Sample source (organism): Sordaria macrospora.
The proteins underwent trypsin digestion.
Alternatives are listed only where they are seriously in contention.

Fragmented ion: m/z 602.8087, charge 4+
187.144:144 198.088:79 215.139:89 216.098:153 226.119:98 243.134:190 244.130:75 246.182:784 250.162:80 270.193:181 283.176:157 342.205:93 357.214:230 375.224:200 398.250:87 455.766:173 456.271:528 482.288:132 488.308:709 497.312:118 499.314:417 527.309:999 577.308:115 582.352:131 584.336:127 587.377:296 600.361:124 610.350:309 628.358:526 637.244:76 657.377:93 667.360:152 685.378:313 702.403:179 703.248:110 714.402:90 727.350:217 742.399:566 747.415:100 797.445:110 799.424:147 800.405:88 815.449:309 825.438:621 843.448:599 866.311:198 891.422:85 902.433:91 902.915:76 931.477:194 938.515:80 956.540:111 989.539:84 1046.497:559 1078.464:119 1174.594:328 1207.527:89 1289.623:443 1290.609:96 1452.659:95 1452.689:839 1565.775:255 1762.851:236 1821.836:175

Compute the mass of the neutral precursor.
M = (m/z − 1.00728) × 4 = 2407.206 Da.

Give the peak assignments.
ion	m/z
y(2)	246.182
y(3)	375.224
y(4)	488.308
y(5)	587.377
y(6)	702.403
y(8)	931.477
y(9)	1046.497
y(10)	1174.594
y(11)	1289.623
y(12)	1452.689
y(13)	1565.775
b(2)	270.193
b(3)	456.271
b(4)	527.309
b(5)	628.358
b(6)	685.378
b(7)	742.399
b(8)	843.448
b(9)	956.540
b(16)	1821.836
y(3)-H2O	357.214
y(7)-NH3	799.424
y(16)-H2O	1762.851
b(5)-H2O	610.350
b(8)-H2O	825.438
b(9)-H2O	938.515
b(16)-NH3(2+)	902.915
a(4)	499.314
a(5)	600.361
a(7)	714.402
a(8)	815.449
internal-TL-CO	187.144
internal-TGG-H2O	198.088
internal-TL	215.139
internal-TGG	216.098
internal-LE	243.134
internal-DK	244.130
internal-VLE	342.205

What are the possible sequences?
RIWATGGTLYDKDDNDVLEVK, probability 0.99

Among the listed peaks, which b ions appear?
b2, b3, b4, b5, b6, b7, b8, b9 and b16.